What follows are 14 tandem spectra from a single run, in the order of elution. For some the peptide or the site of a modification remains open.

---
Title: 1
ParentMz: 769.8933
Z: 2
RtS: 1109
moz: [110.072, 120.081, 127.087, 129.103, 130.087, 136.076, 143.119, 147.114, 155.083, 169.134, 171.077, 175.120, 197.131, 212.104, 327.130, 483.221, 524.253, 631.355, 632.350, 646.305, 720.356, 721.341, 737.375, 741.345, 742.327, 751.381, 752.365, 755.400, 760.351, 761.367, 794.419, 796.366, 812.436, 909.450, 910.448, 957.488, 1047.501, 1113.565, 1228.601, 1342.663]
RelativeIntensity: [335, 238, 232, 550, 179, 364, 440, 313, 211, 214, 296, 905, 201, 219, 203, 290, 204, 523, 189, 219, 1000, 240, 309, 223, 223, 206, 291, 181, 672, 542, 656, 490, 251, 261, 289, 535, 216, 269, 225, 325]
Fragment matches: y1 at 175.12, y6 at 631.36, y7 at 794.42, y8 at 957.49, y9 at 1113.57, y10 at 1228.60, y11 at 1342.66, y12++ at 720.36, b2 at 197.13, b8++ at 483.22, a2 at 169.13, precursor-NH3++ at 761.37, int. PN at 212.10, int. PND at 327.13, imm(Y) at 136.08
Assignment: VPNDK[Formyl]YYGAQTVR
Reliability: probable
Mass error: +12.7 ppm
Bond coverage: 9 of 12
Precursor neutral mass: 1537.772 Da

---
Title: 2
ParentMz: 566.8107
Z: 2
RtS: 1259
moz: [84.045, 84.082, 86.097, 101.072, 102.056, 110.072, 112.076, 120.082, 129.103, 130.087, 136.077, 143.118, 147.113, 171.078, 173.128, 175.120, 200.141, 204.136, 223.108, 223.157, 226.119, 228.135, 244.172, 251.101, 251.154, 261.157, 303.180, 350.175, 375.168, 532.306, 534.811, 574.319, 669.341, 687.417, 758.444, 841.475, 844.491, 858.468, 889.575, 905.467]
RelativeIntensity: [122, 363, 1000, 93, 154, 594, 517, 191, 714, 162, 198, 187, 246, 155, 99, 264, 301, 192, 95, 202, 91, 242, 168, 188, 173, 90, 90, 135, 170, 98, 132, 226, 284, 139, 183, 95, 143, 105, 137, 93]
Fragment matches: y1 at 147.11, y2 at 204.14, y6 at 574.32, y7 at 687.42, y8 at 758.44, y9 at 905.47, b2 at 228.14, b3 at 375.17, y1-NH3 at 130.09, a1 at 129.10, a2 at 200.14, precursor-CH4SO++ at 534.81, imm(K-NH3) at 84.08, imm(L/I) at 86.10
Assignment: K[Formyl]AM[Oxidation]AIADALGK
Reliability: probable
Mass error: +9.7 ppm
Bond coverage: 6 of 10
Precursor neutral mass: 1131.607 Da

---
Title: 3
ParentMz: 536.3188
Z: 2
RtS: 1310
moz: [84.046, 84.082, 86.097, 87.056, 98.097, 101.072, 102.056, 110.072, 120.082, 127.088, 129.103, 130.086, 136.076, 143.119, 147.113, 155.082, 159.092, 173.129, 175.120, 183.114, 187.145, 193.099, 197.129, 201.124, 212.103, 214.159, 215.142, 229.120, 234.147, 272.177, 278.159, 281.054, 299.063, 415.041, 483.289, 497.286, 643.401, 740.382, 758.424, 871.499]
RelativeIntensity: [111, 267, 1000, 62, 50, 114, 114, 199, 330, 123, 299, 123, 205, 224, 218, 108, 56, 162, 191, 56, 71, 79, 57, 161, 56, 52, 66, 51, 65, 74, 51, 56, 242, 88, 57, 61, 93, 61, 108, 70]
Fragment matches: y1 at 147.11, y5 at 643.40, y6 at 758.42, b2 at 201.12, y1-H2O at 129.10, y1-NH3 at 130.09, b2-H2O at 183.11, a2 at 173.13, int. WAK[Methyl]P at 497.29, imm(K-NH3) at 84.08, imm(L/I) at 86.10, imm(W) at 159.09
Assignment: VTLDWAK[Methyl]PK
Reliability: probable
Mass error: +9.9 ppm
Bond coverage: 4 of 8
Precursor neutral mass: 1070.623 Da

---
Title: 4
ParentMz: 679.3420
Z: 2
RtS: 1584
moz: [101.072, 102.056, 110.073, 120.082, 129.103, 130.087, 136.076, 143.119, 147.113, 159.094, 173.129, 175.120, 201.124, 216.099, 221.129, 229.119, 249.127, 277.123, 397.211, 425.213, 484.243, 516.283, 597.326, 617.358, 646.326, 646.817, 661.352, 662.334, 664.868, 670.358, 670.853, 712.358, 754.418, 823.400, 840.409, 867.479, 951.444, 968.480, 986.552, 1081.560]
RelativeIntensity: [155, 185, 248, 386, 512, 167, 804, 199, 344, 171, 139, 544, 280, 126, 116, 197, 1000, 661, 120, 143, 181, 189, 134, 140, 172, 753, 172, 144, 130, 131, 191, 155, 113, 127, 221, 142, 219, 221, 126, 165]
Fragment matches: y1 at 147.11, y3 at 397.21, y4 at 484.24, y5 at 597.33, y6 at 712.36, y7 at 840.41, y8 at 968.48, y9 at 1081.56, b2 at 277.12, b5 at 646.33, y1-H2O at 129.10, y1-NH3 at 130.09, y8-NH3 at 951.44, a2 at 249.13, int. LS-CO at 173.13, int. LS at 201.12, int. DL at 229.12, imm(Q) at 101.07, imm(Y) at 136.08
Assignment: M[Dioxidation]LLQQDLSSYK
Reliability: probable
Mass error: +7.3 ppm
Bond coverage: 8 of 10
Precursor neutral mass: 1356.669 Da

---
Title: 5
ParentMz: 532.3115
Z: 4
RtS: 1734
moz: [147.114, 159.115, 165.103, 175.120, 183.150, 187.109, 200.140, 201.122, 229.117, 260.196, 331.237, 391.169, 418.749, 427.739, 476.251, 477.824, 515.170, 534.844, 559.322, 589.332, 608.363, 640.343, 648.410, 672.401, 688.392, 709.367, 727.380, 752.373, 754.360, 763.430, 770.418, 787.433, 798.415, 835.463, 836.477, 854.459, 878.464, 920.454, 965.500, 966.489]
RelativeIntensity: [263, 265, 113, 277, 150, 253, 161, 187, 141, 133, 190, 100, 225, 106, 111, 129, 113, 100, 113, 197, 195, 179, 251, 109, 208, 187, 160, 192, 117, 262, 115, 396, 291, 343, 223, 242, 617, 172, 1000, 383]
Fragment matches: y1 at 147.11, y2 at 260.20, y3 at 331.24, y9++ at 477.82, y10++ at 534.84, y11++ at 608.36, b6 at 640.34, b7 at 727.38, b8 at 798.42, b3-H2O++ at 175.12, b7-H2O at 709.37, a8 at 770.42
Assignment: RPISADSAIM[Oxidation]NPASK[Dimethyl]VIALK
Reliability: unlikely
Precursor neutral mass: 2125.217 Da

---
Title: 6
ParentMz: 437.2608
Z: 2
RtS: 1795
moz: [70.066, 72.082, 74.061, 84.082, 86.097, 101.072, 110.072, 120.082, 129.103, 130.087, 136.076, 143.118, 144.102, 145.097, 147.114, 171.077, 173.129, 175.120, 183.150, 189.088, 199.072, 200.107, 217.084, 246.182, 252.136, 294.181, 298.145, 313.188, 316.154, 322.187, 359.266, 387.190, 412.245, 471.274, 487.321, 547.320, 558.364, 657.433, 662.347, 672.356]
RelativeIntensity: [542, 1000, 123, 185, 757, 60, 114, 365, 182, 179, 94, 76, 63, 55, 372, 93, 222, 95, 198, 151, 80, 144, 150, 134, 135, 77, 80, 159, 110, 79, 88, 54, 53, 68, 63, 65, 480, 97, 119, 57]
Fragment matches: y1 at 147.11, y2 at 246.18, y3 at 359.27, y4 at 487.32, y5 at 558.36, y6 at 657.43, b2 at 217.08, b3 at 316.15, b4 at 387.19, y1-H2O at 129.10, y1-NH3 at 130.09, b2-H2O at 199.07, b3-H2O at 298.15, a2 at 189.09, int. AQL at 313.19, imm(V) at 72.08, imm(T) at 74.06, imm(K-NH3) at 84.08, imm(L/I) at 86.10, imm(Q) at 101.07
Assignment: [Formyl]-STVAQLVK
Reliability: probable
Mass error: +11.8 ppm
Bond coverage: 6 of 7
Precursor neutral mass: 872.507 Da

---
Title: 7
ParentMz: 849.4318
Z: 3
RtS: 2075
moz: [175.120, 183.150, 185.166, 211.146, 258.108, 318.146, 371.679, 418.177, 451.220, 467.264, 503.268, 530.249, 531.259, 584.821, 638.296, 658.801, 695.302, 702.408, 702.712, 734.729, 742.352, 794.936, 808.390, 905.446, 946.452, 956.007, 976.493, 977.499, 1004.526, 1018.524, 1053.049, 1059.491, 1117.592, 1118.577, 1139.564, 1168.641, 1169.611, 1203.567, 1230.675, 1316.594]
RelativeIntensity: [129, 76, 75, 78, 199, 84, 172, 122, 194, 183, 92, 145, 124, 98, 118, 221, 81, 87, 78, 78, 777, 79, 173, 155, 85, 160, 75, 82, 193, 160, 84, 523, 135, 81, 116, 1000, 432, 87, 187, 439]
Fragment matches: y1 at 175.12, y7 at 742.35, y7++ at 371.68, y9 at 946.45, y10 at 1059.49, y10++ at 530.25, y13 at 1316.59, y13++ at 658.80, b12 at 1117.59, b13 at 1230.68, a2 at 185.17, int. GAE at 258.11, int. P[Oxidation]GF at 318.15
Assignment: IVPLP[Oxidation]GPP[Oxidation]GAEGLP[Oxidation]GSP[Oxidation]GFP[Oxidation]GPQGDR
Reliability: unlikely
Precursor neutral mass: 2545.274 Da

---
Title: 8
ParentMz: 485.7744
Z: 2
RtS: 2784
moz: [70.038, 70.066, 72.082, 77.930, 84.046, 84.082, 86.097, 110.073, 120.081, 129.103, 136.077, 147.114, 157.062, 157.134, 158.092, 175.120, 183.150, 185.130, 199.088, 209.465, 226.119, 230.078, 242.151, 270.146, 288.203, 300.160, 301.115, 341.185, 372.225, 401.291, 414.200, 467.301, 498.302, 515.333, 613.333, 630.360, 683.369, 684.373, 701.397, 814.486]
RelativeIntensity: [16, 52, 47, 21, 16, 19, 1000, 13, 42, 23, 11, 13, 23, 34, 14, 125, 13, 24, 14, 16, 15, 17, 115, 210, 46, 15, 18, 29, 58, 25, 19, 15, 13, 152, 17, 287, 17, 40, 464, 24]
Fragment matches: y1 at 175.12, y2 at 288.20, y3 at 401.29, y4 at 515.33, y5 at 630.36, y6 at 701.40, y7 at 814.49, b2 at 157.06, b3 at 270.15, b4 at 341.19, y1-NH3 at 158.09, y4-NH3 at 498.30, y5-NH3 at 613.33, y6-NH3 at 684.37, a3 at 242.15, int. AL-CO at 157.13, int. AL at 185.13, int. DN at 230.08, int. ADN at 301.12, int. LADN at 414.20, imm(L/I) at 86.10
Assignment: [Formyl]-GALADNLLR
Reliability: probable
Mass error: +10.2 ppm
Bond coverage: 7 of 8
Precursor neutral mass: 969.534 Da

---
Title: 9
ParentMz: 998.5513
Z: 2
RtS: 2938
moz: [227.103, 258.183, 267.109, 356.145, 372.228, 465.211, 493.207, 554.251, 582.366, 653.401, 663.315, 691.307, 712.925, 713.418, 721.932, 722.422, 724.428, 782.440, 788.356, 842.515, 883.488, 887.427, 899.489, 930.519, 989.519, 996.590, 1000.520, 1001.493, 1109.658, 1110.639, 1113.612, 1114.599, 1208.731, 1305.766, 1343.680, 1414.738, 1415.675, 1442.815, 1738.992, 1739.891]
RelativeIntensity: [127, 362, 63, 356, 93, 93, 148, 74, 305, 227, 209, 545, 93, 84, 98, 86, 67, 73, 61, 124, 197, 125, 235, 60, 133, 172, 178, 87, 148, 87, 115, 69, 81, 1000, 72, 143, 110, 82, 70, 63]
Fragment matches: no ion series assigned
Assignment: unknown
Precursor neutral mass: 1995.088 Da

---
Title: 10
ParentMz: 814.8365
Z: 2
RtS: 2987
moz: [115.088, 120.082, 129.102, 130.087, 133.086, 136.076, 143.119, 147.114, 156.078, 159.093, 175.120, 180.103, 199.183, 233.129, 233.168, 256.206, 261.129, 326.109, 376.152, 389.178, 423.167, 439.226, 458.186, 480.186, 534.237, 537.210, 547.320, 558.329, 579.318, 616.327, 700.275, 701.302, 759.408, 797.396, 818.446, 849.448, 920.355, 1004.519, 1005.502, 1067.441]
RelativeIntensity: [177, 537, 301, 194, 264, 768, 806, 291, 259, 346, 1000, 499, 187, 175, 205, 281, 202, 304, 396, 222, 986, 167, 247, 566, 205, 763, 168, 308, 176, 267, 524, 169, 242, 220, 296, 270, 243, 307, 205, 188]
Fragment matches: y1 at 175.12, y2 at 326.11, y3 at 423.17, y4 at 480.19, y5 at 537.21, y6 at 700.28, y8 at 920.36, y9 at 1067.44, b2 at 261.13, b3 at 376.15, a2 at 233.13, imm(F) at 120.08, imm(Y) at 136.08, imm(W) at 159.09
Assignment: IM[Oxidation]DWFGYYGGPC[Trioxidation]R
Reliability: probable
Mass error: +9.1 ppm
Bond coverage: 10 of 12
Precursor neutral mass: 1627.658 Da

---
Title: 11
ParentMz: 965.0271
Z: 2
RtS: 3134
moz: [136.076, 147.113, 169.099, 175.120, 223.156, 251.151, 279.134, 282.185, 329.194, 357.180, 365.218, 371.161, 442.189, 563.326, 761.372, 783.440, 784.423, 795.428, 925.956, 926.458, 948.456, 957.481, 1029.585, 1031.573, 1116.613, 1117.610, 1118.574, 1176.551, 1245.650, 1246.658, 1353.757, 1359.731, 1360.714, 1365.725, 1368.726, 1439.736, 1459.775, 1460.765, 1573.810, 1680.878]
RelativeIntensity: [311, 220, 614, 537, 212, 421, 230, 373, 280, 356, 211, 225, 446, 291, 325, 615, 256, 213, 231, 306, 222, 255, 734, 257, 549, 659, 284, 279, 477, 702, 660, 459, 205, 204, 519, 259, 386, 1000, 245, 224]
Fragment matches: y1 at 175.12, y8 at 1029.59, y9 at 1116.61, y10 at 1245.65, y12 at 1459.78, b4 at 357.18, b8-H2O at 795.43, int. PAI at 282.19, imm(Y) at 136.08, y9 M+1 at 1117.61, y10 M+1 at 1246.66
Assignment: STPAITLESPDIK[Formyl]YPLR
Reliability: unlikely
Precursor neutral mass: 1928.040 Da

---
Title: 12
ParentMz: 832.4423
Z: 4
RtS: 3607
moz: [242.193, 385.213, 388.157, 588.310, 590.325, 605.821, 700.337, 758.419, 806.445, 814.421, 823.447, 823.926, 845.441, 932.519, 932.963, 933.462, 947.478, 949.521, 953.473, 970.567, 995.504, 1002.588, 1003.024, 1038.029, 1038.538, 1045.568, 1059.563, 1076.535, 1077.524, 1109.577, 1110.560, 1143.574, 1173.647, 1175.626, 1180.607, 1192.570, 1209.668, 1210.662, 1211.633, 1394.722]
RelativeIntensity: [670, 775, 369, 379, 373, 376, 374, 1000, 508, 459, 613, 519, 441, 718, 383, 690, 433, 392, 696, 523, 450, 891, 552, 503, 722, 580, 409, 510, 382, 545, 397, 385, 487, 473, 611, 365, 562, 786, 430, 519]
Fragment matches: y5 at 590.33, y7 at 758.42, y8 at 845.44, y10 at 1045.57, y11 at 1173.65, y18++ at 1003.02, y19++ at 1059.56, b7 at 823.45, b19++ at 1077.52, b11-NH3 at 1192.57, precursor+++ at 1109.58
Assignment: IITHPNFNGNTLDN[Deamidated]DIM[Oxidation]LIKLSSPATLNSR
Reliability: possible
Could also be: IITHPNFN[Deamidated]GNTLDNDIM[Oxidation]LIKLSSPATLNSR (unlikely); IITHPNFNGNTLDNDIM[Oxidation]LIKLSSPATLNSR selected as M+1 (unlikely)
Precursor neutral mass: 3325.740 Da

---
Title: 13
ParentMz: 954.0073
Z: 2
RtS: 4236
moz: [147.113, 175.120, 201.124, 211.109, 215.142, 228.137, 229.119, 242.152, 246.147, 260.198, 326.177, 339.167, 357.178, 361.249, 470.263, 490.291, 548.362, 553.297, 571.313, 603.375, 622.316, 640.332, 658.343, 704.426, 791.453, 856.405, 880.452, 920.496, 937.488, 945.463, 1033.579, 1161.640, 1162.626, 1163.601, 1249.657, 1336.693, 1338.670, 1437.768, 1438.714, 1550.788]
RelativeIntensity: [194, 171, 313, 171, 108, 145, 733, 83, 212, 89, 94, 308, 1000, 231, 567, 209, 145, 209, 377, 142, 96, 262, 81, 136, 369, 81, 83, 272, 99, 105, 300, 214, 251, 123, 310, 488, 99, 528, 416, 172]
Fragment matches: y1 at 147.11, y2 at 260.20, y3 at 361.25, y4 at 490.29, y5 at 603.38, y6 at 704.43, y7 at 791.45, y8 at 920.50, y9 at 1033.58, y10 at 1162.63, y11 at 1249.66, y12 at 1336.69, b2 at 229.12, b3 at 357.18, b4 at 470.26, b5 at 571.31, b6 at 658.34, b2-H2O at 211.11, b3-H2O at 339.17, b5-H2O at 553.30, b6-H2O at 640.33, b8-H2O at 856.41, a2 at 201.12, int. VQ at 228.14, int. QL at 242.15
Assignment: [Formyl]-TVQLTSSELESTLETLK
Reliability: probable
Mass error: +11.4 ppm
Bond coverage: 15 of 16
Precursor neutral mass: 1906.000 Da

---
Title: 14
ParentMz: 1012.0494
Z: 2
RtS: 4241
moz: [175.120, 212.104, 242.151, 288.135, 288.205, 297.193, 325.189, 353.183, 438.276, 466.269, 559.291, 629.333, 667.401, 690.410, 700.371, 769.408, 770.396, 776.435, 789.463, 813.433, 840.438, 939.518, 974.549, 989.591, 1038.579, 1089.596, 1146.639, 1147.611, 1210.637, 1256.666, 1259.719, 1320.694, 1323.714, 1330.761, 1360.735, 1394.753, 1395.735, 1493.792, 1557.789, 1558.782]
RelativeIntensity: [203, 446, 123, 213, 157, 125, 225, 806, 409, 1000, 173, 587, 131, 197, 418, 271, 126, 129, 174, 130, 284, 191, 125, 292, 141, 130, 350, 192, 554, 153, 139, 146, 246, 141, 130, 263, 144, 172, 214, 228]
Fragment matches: y7 at 769.41, y8 at 840.44, y9 at 939.52, y10 at 1038.58, y12 at 1210.64, y13 at 1323.71, y14 at 1394.75, b3 at 353.18, b4 at 466.27, b5 at 629.33, b6 at 700.37, y12-CH4SO at 1146.64, y13-CH4SO at 1259.72, y14-CH4SO at 1330.76, a3 at 325.19, a4 at 438.28, int. PN at 212.10, int. AIG at 242.15, int. PNIYA at 559.29
Assignment: [Formyl]-IPNIYAIGDVVAGPM[Oxidation]LAHK
Reliability: likely
Could also be: [Formyl]-IPNIYAIGDVVAGP[Oxidation]MLAHK (unlikely)
The peaks do not settle the modification site.
Precursor neutral mass: 2022.084 Da

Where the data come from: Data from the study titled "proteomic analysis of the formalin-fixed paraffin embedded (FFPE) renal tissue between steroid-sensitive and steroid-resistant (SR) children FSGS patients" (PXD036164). The sample under study is from Homo sapiens. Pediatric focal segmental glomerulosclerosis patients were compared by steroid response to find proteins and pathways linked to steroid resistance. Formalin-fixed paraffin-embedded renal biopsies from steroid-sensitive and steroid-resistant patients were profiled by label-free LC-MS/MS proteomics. The protein sample was treated with trypsin for digestion. Run on Q Exactive HF, fragmented with HCD.